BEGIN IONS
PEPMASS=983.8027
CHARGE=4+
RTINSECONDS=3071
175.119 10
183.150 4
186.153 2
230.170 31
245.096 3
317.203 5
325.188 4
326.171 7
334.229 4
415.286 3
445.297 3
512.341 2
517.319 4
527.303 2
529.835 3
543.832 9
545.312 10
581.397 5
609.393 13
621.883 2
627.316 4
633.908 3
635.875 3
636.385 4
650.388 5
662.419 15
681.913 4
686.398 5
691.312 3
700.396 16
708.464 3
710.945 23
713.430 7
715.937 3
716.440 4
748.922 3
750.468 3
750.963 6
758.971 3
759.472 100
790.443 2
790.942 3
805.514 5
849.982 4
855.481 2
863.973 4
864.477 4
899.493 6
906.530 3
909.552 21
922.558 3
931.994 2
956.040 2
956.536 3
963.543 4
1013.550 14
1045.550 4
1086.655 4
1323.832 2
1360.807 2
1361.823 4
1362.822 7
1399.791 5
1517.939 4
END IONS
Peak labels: 175.119 is y1 +R | 713.430 is y6 | 909.552 is y8 +PV | 633.908 is y9 2+ +K(tmt) | 1323.832 is y10 +G | 662.419 is y10 2+ | 710.945 is y11 2+ +P | 1517.939 is y12 +P | 759.472 is y12 2+ | 317.203 is b1 +(tmt)-S | 545.312 is b2 +K(succ) | 1086.655 is b5 +PSK(tmt) | 543.832 is b5 2+ | 635.875 is b7 2+ +PS | 1399.791 is b8 +E | 700.396 is b8 2+ | 748.922 is b9 2+ +P | 1045.550 is b14 2+ | 750.468 is y12-H2O 2+ | 750.963 is y12-NH3 2+ | 527.303 is b2-H2O | 517.319 is a2 | 245.096 is internal PM(ox) | 325.188 is internal PLN | 326.171 is internal K(succ)P | 415.286 is internal GK(tmt) | 445.297 is internal SK(tmt) | 512.341 is internal PGK(tmt) | 609.393 is internal PPGK(tmt) | 691.312 is internal PM(ox)FALD | 708.464 is internal PGK(tmt)PV | 805.514 is internal PPGK(tmt)PV | 855.481 is internal PSK(tmt)PSE | 230.170 is intact tag
Sequence: (tmt)-SK(succ)PSK(tmt)PSEPM(ox)FALDPIDPPGK(tmt)PVPLNITR (probable)
Modified residues: a TMT 6/10/11-plex tag on the N-terminus, succinylation on K2, a TMT 6/10/11-plex tag on K5, oxidation on M10 and a TMT 6/10/11-plex tag on K21 | Chemical formula: C170[13C]12H294N39[15N]3O51S | Calculated monoisotopic mass: 3931.1737 Da | Precursor mass error: +2.0 ppm | Intensity explained: 73% | From protein: Titin (Ttn, A2ASS6) | Position in protein: 23131-23159 | Species: Mus musculus

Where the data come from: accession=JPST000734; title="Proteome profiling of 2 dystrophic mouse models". The origin of the sample is Mus musculus. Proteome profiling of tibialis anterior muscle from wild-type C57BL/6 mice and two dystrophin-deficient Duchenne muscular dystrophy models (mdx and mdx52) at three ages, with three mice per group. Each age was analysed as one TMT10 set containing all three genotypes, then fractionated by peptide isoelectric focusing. Protease: trypsin. Mass spectrometer Q Exactive, fragmentation HCD.